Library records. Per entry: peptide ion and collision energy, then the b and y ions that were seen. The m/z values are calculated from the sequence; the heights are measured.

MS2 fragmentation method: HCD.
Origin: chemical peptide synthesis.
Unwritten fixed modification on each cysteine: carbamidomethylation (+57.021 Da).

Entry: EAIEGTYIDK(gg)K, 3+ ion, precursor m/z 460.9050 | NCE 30
mz[147.113] = 900 = y1, mz[201.087] = 1400 = b2, mz[252.642] = 200 = y3 2+
mz[309.184] = 500 = y4 2+, mz[314.171] = 500 = b3, mz[389.251] = 6098 = y2
mz[390.716] = 1000 = y5 2+, mz[441.240] = 500 = y6 2+, mz[469.751] = 300 = y7 2+
mz[500.235] = 300 = b5, mz[504.278] = 9999 = y3, mz[601.283] = 400 = b6
mz[617.362] = 7099 = y4, mz[764.346] = 100 = b7, mz[780.425] = 3300 = y5
mz[881.473] = 600 = y6, mz[938.494] = 1100 = y7, mz[1067.537] = 500 = y8

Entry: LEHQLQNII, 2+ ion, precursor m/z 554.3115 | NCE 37
mz[132.102] = 2700 = y1, mz[243.134] = 600 = b2, mz[245.186] = 1100 = y2
mz[311.171] = 1200 = b5 2+, mz[375.201] = 1300 = b6 2+, mz[380.193] = 4899 = b3
mz[432.222] = 900 = b7 2+, mz[508.251] = 9999 = b4, mz[621.336] = 8100 = b5
mz[749.394] = 6098 = b6, mz[863.437] = 5497 = b7

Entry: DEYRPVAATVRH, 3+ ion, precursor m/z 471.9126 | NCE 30
mz[156.077] = 1200 = y1, mz[206.127] = 200 = y3 2+, mz[245.077] = 2099 = b2
mz[256.651] = 1500 = y4 2+, mz[282.624] = 900 = b4 2+, mz[292.169] = 1400 = y5 2+
mz[312.178] = 600 = y2, mz[327.688] = 700 = y6 2+, mz[331.151] = 1500 = b5 2+
mz[380.685] = 400 = b6 2+, mz[411.246] = 2199 = y3, mz[416.203] = 600 = b7 2+
mz[425.748] = 200 = y8 2+, mz[451.722] = 300 = b8 2+, mz[503.799] = 1200 = y9 2+
mz[512.294] = 4799 = y4, mz[564.241] = 2199 = b4, mz[583.331] = 3899 = y5
mz[585.331] = 9999 = y10 2+, mz[629.831] = 600 = b11 2+, mz[649.852] = 800 = y11 2+
mz[654.368] = 2600 = y6, mz[661.294] = 200 = b5, mz[753.437] = 200 = y7
mz[760.362] = 1999 = b6, mz[831.400] = 2199 = b7, mz[850.489] = 600 = y8
mz[902.437] = 700 = b8

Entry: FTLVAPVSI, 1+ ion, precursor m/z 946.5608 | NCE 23
mz[219.134] = 200 = y2, mz[362.207] = 300 = b3, mz[415.255] = 9999 = y4
mz[461.276] = 900 = b4, mz[486.292] = 3401 = y5, mz[532.313] = 2500 = b5
mz[585.361] = 500 = y6, mz[629.366] = 400 = b6, mz[698.445] = 200 = y7
mz[728.434] = 1100 = b7, mz[815.466] = 700 = b8

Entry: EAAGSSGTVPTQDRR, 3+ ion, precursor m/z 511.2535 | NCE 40
mz[166.114] = 1300 = y2 2+, mz[175.119] = 5200 = y1, mz[201.087] = 3000 = b2
mz[272.124] = 300 = b3, mz[331.220] = 7201 = y2, mz[338.180] = 400 = y5 2+
mz[386.707] = 9999 = y6 2+, mz[436.241] = 2099 = y7 2+, mz[446.247] = 300 = y3
mz[486.765] = 1600 = y8 2+, mz[515.275] = 5698 = y9 2+, mz[558.791] = 5800 = y10 2+
mz[602.307] = 3300 = y11 2+, mz[630.818] = 6401 = y12 2+, mz[666.337] = 4499 = y13 2+
mz[675.353] = 300 = y5, mz[701.855] = 700 = y14 2+, mz[772.406] = 2700 = y6
mz[871.474] = 200 = y7

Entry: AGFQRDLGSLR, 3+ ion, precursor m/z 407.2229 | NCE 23
mz[129.066] = 700 = b2, mz[175.119] = 400 = y1, mz[273.174] = 100 = y5 2+
mz[276.134] = 200 = b3, mz[288.203] = 400 = y2, mz[338.164] = 400 = b6 2+
mz[375.235] = 400 = y3, mz[394.706] = 200 = b7 2+, mz[408.738] = 1100 = y7 2+
mz[432.257] = 3300 = y4, mz[472.767] = 3798 = y8 2+, mz[545.341] = 400 = y5
mz[546.301] = 5698 = y9 2+, mz[574.812] = 9999 = y10 2+, mz[660.367] = 100 = y6
mz[675.321] = 500 = b6

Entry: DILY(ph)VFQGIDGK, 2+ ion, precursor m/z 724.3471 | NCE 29
mz[147.113] = 300 = y1, mz[204.134] = 1999 = y2, mz[229.118] = 7699 = b2
mz[319.161] = 3000 = y3, mz[342.202] = 3100 = b3, mz[432.245] = 600 = y4
mz[489.267] = 6098 = y5, mz[585.232] = 4399 = b4, mz[610.292] = 9599 = y10 2+
mz[617.325] = 1999 = y6, mz[684.300] = 1400 = b5, mz[764.394] = 7699 = y7
mz[831.369] = 500 = b6, mz[863.462] = 7900 = y8, mz[1016.449] = 900 = b8
mz[1106.492] = 9999 = y9, mz[1219.576] = 5297 = y10

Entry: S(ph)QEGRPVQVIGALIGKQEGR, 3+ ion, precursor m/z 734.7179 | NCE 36
mz[175.119] = 1600 = y1, mz[232.140] = 1200 = y2, mz[309.172] = 200 = y5 2+
mz[337.683] = 900 = y6 2+, mz[361.183] = 400 = y3, mz[394.225] = 1200 = y7 2+
mz[450.767] = 500 = y8 2+, mz[481.708] = 1000 = b8 2+, mz[486.285] = 300 = y9 2+
mz[489.242] = 1700 = y4, mz[514.796] = 900 = y10 2+, mz[531.242] = 2700 = b9 2+
mz[571.338] = 500 = y11 2+, mz[616.295] = 600 = b11 2+, mz[617.337] = 1400 = y5
mz[638.229] = 400 = b5, mz[651.814] = 100 = b12 2+, mz[674.358] = 9999 = y6
mz[787.442] = 5497 = y7, mz[834.351] = 400 = b7, mz[889.523] = 800 = y17 2+
mz[900.526] = 2500 = y8, mz[954.045] = 600 = y18 2+, mz[962.409] = 1100 = b8
mz[971.563] = 1400 = y9, mz[1028.585] = 7099 = y10, mz[1061.478] = 1200 = b9
mz[1141.669] = 1700 = y11, mz[1240.737] = 400 = y12, mz[1302.620] = 400 = b12
mz[1415.704] = 200 = b13

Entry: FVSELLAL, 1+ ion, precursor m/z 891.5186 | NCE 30
mz[132.102] = 1800 = y1, mz[203.139] = 2800 = y2, mz[247.144] = 9999 = b2
mz[334.176] = 4099 = b3, mz[463.219] = 9701 = b4, mz[576.303] = 9198 = b5
mz[689.387] = 1800 = b6

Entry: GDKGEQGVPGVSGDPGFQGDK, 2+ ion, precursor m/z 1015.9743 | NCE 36
mz[147.113] = 300 = y1, mz[262.140] = 200 = y2, mz[301.151] = 400 = b3
mz[319.161] = 800 = y3, mz[358.172] = 600 = b4, mz[447.220] = 700 = y4
mz[487.215] = 1000 = b5, mz[594.288] = 600 = y5, mz[615.273] = 600 = b6
mz[651.310] = 600 = y6, mz[672.295] = 400 = b7, mz[748.362] = 9999 = y7
mz[771.363] = 1200 = b8, mz[863.389] = 200 = y8, mz[920.411] = 200 = y9
mz[925.437] = 100 = b10, mz[1007.443] = 500 = y10, mz[1024.506] = 100 = b11
mz[1163.533] = 200 = y12, mz[1260.585] = 1800 = y13, mz[1283.586] = 100 = b14